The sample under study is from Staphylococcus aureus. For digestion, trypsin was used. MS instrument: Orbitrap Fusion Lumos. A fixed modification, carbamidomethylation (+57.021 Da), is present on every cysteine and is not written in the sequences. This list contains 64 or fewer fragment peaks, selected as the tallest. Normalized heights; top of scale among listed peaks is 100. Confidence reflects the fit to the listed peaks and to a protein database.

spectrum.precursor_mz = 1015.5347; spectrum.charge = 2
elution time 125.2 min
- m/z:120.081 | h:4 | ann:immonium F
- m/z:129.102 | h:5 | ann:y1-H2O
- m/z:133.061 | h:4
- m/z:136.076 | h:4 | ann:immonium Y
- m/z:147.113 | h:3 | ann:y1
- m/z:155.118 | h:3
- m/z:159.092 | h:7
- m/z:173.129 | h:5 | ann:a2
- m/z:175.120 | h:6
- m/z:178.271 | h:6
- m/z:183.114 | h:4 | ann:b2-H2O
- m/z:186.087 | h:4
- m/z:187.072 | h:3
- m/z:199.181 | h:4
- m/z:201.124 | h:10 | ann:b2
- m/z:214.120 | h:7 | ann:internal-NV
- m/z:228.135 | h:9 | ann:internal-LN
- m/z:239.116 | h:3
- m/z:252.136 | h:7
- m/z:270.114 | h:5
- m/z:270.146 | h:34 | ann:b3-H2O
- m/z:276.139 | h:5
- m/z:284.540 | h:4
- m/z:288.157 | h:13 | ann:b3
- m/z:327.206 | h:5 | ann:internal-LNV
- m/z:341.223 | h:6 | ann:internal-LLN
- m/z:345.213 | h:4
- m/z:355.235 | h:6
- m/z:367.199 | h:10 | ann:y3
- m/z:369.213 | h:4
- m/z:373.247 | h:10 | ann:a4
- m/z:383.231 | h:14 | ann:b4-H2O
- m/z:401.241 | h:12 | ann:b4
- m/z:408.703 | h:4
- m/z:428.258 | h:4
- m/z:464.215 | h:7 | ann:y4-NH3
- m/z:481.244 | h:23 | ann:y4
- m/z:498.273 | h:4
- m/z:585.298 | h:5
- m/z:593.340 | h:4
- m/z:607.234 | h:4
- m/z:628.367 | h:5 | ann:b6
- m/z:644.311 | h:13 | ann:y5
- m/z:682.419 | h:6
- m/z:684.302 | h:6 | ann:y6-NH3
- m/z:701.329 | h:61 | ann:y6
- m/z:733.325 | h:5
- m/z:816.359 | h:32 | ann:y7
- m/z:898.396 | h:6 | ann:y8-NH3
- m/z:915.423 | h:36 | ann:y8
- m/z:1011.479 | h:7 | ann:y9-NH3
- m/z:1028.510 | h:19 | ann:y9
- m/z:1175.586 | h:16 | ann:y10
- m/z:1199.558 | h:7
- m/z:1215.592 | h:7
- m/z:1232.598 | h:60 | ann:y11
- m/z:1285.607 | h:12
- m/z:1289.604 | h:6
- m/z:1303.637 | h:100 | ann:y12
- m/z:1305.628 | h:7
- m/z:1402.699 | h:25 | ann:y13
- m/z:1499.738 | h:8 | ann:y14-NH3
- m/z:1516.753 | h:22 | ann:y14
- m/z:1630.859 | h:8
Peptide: LSSLLNVAGFIVDGYNGYK
How sure: secure
Modifications: none | Molecular formula: C94H144N22O28 | Bonds covered: 16 of 18 | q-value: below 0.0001 | From protein: Membrane protein (ACR79_13360, W8U6F6) | Residues: 10-28 | Taxon: Staphylococcus aureus | Order not shown by the fragments: L1-S2, G17-Y18